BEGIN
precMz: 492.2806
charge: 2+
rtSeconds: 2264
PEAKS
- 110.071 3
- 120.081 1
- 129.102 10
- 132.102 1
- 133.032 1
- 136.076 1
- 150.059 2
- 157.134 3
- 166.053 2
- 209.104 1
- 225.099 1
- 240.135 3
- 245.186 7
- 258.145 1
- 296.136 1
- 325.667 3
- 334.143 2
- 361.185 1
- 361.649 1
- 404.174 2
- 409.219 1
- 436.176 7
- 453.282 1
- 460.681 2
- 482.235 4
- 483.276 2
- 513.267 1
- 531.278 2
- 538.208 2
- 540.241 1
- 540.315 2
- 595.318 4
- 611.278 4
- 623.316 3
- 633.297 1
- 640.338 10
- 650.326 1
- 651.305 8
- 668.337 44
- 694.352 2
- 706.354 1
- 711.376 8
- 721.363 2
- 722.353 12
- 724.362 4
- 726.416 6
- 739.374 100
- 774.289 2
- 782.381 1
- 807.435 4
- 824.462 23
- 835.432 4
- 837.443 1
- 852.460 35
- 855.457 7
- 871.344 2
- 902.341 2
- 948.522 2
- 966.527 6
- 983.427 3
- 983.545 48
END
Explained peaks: 132.102 = y1+ +L, 245.186 = y2+ +I, 453.282 = y4+ +HA, 540.315 = y5+ +S, 726.416 = y7+ +SV, 855.457 = y8+ +E, 258.145 = b2+ +KE, 531.278 = b5+ +SVS, 668.337 = b6+ +H, 739.374 = b7+ +A, 852.460 = b8+ +I, 837.443 = y8-H2O+, 240.135 = b2-H2O+, 513.267 = b5-H2O+, 650.326 = b6-H2O+, 651.305 = b6-NH3+, 325.667 = b6-H2O++, 721.363 = b7-H2O+, 722.353 = b7-NH3+, 361.185 = b7-H2O++, 835.432 = b8-NH3+, 640.338 = a6+, 711.376 = a7+, 824.462 = a8+, 483.276 = parent-H2O++, 209.104 = int. HA, 225.099 = int. SH, 296.136 = int. SHA, 409.219 = int. SHAI, 110.071 = imm(H)
Potential peptides:
* KESVSHAIL: 0.99
Theoretical neutral mass: 982.5447 Da
Mass error: +1.9 ppm
Explained intensity: 70%
Precursor neutral mass: 982.547 Da
Order taken from the database: S3-V4

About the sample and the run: The sample analysed here came from Homo sapiens. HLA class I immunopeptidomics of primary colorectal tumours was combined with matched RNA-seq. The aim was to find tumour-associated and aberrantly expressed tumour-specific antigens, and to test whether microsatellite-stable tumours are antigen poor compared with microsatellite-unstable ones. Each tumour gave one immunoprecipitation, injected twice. Conditions of this sample: material: primary tumor tissue (large intestine); clinical group: colorectal adenocarcinoma; extract: HLA class I peptides (W6/32 immunoprecipitation). A protease was not used on the sample before the peptides were measured. Mass spectrometer used: Orbitrap Ascend.